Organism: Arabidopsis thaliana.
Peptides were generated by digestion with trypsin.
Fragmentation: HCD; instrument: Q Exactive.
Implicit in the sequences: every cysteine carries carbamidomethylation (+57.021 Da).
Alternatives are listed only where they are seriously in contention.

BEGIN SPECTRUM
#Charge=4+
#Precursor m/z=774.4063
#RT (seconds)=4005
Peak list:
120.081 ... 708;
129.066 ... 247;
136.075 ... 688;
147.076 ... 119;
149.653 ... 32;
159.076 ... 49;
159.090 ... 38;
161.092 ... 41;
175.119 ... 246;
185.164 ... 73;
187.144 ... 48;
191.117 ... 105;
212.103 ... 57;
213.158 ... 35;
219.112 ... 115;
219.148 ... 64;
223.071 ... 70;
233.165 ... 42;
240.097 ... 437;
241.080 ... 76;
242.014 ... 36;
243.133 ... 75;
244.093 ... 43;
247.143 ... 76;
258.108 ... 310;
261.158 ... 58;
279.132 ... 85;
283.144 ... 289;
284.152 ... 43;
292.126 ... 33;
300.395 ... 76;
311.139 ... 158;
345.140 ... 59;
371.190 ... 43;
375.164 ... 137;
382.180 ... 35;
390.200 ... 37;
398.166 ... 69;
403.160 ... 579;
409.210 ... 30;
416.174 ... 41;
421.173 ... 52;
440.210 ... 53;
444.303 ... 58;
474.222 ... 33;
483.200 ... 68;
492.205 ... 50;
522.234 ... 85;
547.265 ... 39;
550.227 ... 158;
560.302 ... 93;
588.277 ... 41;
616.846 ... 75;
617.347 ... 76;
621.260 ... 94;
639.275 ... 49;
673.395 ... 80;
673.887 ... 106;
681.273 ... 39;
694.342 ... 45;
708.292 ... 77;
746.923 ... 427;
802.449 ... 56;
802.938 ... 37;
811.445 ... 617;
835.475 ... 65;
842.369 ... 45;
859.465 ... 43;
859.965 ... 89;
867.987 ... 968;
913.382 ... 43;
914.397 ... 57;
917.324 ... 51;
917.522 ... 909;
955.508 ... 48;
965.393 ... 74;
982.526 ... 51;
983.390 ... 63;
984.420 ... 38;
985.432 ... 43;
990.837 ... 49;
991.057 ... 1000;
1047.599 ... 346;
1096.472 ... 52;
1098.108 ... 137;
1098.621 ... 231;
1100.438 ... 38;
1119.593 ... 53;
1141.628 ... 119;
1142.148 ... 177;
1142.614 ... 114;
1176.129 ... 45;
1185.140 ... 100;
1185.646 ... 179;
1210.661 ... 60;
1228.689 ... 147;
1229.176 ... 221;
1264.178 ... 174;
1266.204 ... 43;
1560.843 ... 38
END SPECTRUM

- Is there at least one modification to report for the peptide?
  None.

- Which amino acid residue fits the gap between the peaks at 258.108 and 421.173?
  The separation is 163.065, consistent with tyrosine (Y) at residue mass 163.063.

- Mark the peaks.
  F immonium (120.081) | Y immonium (136.075) | internal AS (159.076) | y1 (175.119) | internal VI-CO (185.164) | internal FA-CO (191.117) | internal VI (213.158) | internal FA (219.112) | internal FV-CO (219.148) | internal LF-CO (233.165) | b2-H2O (240.097) | b2-NH3 (241.080) | internal IE (243.133) | internal FV (247.143) | b2 (258.108) | internal LF (261.158) | internal YF-CO (283.144) | internal QY (292.126) | internal YF (311.139) | internal IEF (390.200) | b3-H2O (403.160) | b3 (421.173) | y3 (444.303) | internal FHYV (547.265) | b4-H2O (550.227) | y8(2+) (560.302) | y9(2+) (616.846) | y9(2+) 13C (617.347) | b5-H2O (621.260) | b5 (639.275) | y10(2+) (673.395) | b6-H2O (708.292) | y11(2+) (746.923) | y12-H2O(2+) (802.449) | y12-NH3(2+) (802.938) | y12(2+) (811.445) | y6 (835.475) | y13-NH3(2+) (859.465) | y13-NH3(2+) 13C (859.965) | y13(2+) (867.987) | y14(2+) (917.522) | y7-NH3 (955.508) | y15-NH3(2+) (982.526) | y15(2+) (991.057) | y16(2+) (1047.599) | y17(2+) (1098.108) | y8 (1119.593) | y18(2+) (1141.628) | y19-H2O(2+) (1176.129) | y19(2+) (1185.140) | y19(2+) 13C (1185.646) | y21(2+) (1264.178)

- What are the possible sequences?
  EQYFASSSTLFVIEFILFHYVEIRR (0.99)

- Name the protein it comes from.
  Chlorophyll a-b binding protein 4, chloroplastic (LHCA4, P27521), residues 133 to 157; number of other genes with the same peptide: 1.